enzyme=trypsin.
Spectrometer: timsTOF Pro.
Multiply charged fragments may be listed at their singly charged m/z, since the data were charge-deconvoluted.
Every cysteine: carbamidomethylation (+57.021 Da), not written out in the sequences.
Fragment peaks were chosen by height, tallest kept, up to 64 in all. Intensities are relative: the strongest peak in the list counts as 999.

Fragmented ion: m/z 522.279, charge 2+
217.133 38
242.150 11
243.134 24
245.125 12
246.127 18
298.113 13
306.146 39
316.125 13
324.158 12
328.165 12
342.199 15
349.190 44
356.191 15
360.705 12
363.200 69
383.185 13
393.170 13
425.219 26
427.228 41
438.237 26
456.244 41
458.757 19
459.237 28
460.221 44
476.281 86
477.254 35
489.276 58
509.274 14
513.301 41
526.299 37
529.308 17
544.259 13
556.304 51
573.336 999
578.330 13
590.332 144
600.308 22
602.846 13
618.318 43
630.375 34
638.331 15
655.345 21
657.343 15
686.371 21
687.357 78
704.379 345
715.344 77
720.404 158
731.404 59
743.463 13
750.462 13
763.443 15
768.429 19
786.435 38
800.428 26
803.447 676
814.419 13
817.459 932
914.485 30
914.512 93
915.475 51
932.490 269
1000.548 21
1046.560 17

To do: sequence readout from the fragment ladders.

Precursor neutral mass is 1042.543 Da (m/z 522.279, charge state 2+).

In the y series, reading runs from the C-terminus and begins at water plus a proton (19.018):
y(n) 363.200: +344.182 = residues left unassigned
y(n) 476.281: +113.081 = L/I
y(n) 573.336: +97.055 = P
y(n) 720.404: +147.068 = F
y(n) 817.459: +97.055 = P
y(n) 914.512: +97.053 = P
Remainder from the last y ion to MH+: 129.04 = E

Partial sequence: EPPFPL<gap 344.182>. I and L are not distinguished.

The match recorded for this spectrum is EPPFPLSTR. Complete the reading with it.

344.182 Da is STR, whose residues add up to 344.181.
The peptide's calculated mass is 1042.545 Da.

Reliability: very high, 99%
Assigned peaks: 306.146 = b3-H2O, 324.158 = b3, 360.705 = y6 2+, 363.200 = y3, 476.281 = y4, 556.304 = y5-NH3, 573.336 = y5, 720.404 = y6, 800.428 = y7-NH3, 817.459 = y7, 914.512 = y8